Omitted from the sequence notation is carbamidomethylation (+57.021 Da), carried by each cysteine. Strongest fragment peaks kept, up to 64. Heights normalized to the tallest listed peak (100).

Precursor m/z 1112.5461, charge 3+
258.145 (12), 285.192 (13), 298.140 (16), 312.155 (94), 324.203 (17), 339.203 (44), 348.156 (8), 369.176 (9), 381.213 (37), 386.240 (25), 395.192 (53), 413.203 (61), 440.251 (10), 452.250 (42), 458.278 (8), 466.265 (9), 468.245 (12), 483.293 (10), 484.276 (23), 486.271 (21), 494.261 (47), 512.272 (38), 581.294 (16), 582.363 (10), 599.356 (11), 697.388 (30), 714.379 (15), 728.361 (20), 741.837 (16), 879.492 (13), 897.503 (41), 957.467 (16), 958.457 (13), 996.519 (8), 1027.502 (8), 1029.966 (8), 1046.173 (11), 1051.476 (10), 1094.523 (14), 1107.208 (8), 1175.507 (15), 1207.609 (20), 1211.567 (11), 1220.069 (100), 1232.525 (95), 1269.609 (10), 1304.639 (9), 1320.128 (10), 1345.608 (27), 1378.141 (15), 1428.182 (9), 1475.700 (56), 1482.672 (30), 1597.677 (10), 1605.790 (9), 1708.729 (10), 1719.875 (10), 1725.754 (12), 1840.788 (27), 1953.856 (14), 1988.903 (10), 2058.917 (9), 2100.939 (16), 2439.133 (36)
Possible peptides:
- TVGKPVDTVPQIFIDQDHIGGCTEFEAYAK [confident, 99%]
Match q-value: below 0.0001
Order not shown by the fragments: T1-G3, P10-I12, Q16-D17, G21-C22, T23-E24, Y28-K30
Interpreted peaks: 381.21 is y3+ +YAK | 452.25 is y4+ +A | 581.29 is y5+ +E | 728.36 is y6+ +F | 958.46 is y8+ +TE | 1175.51 is y10+ +GC | 1232.53 is y11+ +G | 1345.61 is y12+ +I | 1482.67 is y13+ +H | 741.84 is y13++ | 1725.75 is y15+ +QD | 1840.79 is y16+ +D | 1953.86 is y17+ +I | 2100.94 is y18+ +F | 2439.13 is y21+ +PQI | 1220.07 is y21++ | 1269.61 is y22++ +V | 1320.13 is y23++ +T | 1475.70 is y26++ +PVD | 258.15 is b3+ +TVG | 386.24 is b4+ +K | 483.29 is b5+ +P | 582.36 is b6+ +V | 697.39 is b7+ +D | 897.50 is b9+ +TV | 1304.64 is b24++ | 1708.73 is y15-NH3+ | 466.27 is b5-NH3+ | 879.49 is b9-H2O+ | 440.25 is b9-H2O++ | 285.19 is int(VGK) | 312.16 is int(PVD) | 339.20 is int(PQI) | 348.16 is int(FEA) | 413.20 is int(PVDT) | 486.27 is int(PQIF) | 512.27 is int(PVDTV) | 599.36 is int(PQIFI) | 714.38 is int(PQIFID)

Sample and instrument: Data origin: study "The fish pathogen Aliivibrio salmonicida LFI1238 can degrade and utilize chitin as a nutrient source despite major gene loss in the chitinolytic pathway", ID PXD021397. The biological source of the sample is Aliivibrio salmonicida LFI1238. The study tests whether the fish pathogen Aliivibrio salmonicida LFI1238 can degrade and use chitin despite gene decay in its chitinolytic pathway. Proteomics was done on cultures grown on beta-chitin as the sole carbon source, split into supernatant, cell pellet and substrate-bound fractions, to detect the chitinase and lytic polysaccharide monooxygenases. Recorded for this sample: strain: LFI1238; medium: minimal medium with 1% beta-chitin as sole carbon source; time: mid-exponential phase. Digestion of the proteins employed trypsin. For these measurements the instrument was Q Exactive and fragmentation was done by HCD.